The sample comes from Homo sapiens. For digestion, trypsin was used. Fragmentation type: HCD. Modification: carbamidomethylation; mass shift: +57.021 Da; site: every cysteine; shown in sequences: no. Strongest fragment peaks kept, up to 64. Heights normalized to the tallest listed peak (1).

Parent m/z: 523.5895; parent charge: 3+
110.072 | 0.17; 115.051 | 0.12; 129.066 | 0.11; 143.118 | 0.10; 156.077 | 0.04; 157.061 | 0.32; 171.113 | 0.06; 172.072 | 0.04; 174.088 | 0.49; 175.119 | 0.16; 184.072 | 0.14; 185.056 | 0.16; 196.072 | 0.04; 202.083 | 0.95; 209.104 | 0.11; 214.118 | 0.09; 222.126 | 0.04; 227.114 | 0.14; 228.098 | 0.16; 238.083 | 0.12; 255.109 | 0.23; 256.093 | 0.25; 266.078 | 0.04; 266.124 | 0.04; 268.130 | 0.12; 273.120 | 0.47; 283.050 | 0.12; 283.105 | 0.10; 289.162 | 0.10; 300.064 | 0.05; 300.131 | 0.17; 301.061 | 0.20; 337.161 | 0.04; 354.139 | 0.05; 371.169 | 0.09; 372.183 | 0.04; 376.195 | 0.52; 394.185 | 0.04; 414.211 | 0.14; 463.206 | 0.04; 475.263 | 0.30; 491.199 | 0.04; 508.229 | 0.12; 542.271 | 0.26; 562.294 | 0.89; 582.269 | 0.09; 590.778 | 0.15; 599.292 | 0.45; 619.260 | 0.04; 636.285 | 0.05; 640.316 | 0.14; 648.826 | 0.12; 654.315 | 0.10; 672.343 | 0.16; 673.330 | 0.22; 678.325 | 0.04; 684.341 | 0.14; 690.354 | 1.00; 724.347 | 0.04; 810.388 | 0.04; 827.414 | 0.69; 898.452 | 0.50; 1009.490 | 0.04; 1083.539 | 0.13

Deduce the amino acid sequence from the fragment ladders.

The precursor's neutral mass is 1567.747 Da, given m/z 523.5895 and charge 3+.

y-ion ladder, read starting at the C-terminus, from H2O plus a proton (19.018):
y1 175.119: +156.101 = R
y2 289.162: +114.043 = N
y3 376.195: +87.033 = S
y4 475.263: +99.068 = V
y5 562.294: +87.031 = S
y6 690.354: +128.060 = Q
y7 827.414: +137.060 = H
y8 898.452: +71.038 = A
y10 1083.539: +185.087 = possibly A + N, or G + Q (order not shown)
Last y ion to MH+: 485.21 = unidentified residues

Start at 1.007 (a proton) and follow the b series from the N-terminus:
b2 202.083: +201.076 = possibly N + S (order not shown)
b3 273.120: +71.037 = A

b 273.120 plus y 1083.539 differs from the neutral mass plus two protons by 213.10 = possibly N + V (order not shown)

Putting the steps together: [201.076 Da]A[213.10 Da][185.087 Da]AHQSVSNR. This is not a full sequence.

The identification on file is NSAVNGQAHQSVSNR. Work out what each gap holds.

201.076: NS, 201.075 by calculation
213.10: VN, 213.111 by calculation
185.087: GQ, 185.080 by calculation
Total: 1567.745 Da calculated, 1567.747 Da from the precursor.

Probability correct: 99%
Interpreted peaks:
m/z 690.35: y6
m/z 202.08: b2
m/z 562.29: y5
m/z 827.41: y7
m/z 376.20: y3
m/z 898.45: y8
m/z 174.09: a2
m/z 273.12: b3
m/z 599.29: y11²⁺
m/z 475.26: y4
m/z 542.27: y10²⁺
m/z 256.09: b3-NH3
m/z 255.11: b3-H2O
m/z 673.33: y6-NH3
m/z 110.07: immonium H
m/z 300.13: int NGQ
m/z 672.34: y6-H2O
m/z 185.06: b2-NH3
m/z 175.12: y1
m/z 590.78: y11-NH3²⁺
m/z 684.34: y13²⁺
m/z 414.21: y7²⁺
m/z 184.07: b2-H2O
m/z 640.32: y12-NH3²⁺
m/z 1083.54: y10
m/z 648.83: y12²⁺
m/z 209.10: int AH
m/z 289.16: y2
m/z 143.12: int AV-CO
m/z 371.17: int NGQA
m/z 214.12: int VN
m/z 171.11: int AV
m/z 266.12: int HQ
m/z 1009.49: y9-NH3
m/z 394.19: int GQAH
m/z 172.07: int NG
m/z 337.16: int QAH
m/z 810.39: y7-NH3